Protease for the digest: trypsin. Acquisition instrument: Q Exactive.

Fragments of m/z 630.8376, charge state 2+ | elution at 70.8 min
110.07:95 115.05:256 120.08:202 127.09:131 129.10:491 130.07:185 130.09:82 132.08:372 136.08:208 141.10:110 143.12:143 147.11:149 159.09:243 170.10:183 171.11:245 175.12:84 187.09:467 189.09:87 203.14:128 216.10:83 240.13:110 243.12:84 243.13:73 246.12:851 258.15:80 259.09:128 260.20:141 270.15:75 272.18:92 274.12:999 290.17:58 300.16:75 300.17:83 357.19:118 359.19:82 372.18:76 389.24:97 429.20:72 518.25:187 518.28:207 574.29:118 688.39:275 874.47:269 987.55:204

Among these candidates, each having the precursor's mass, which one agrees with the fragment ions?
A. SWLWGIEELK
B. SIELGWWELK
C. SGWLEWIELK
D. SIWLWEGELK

Candidate A. Totals of matched b and y ions: 8 for A, 3 for B, 3 for C and 4 for D.

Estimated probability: 99%
Ions assigned: 274.12 is b2; 246.12 is a2; 129.10 is y1-18; 688.39 is y6; 874.47 is y7; 171.11 is int. GI; 159.09 is W immonium; 518.28 is y4; 987.55 is y8; 147.11 is y1; 143.12 is int. GI-28; 260.20 is y2; 259.09 is int. EE; 357.19 is int. LWG; 389.24 is y3; 272.18 is int. WL-28; 300.17 is int. WL; 130.09 is y1-17; 372.18 is int. IEE; 300.16 is int. GIE; 243.13 is int. IE; 429.20 is int. GIEE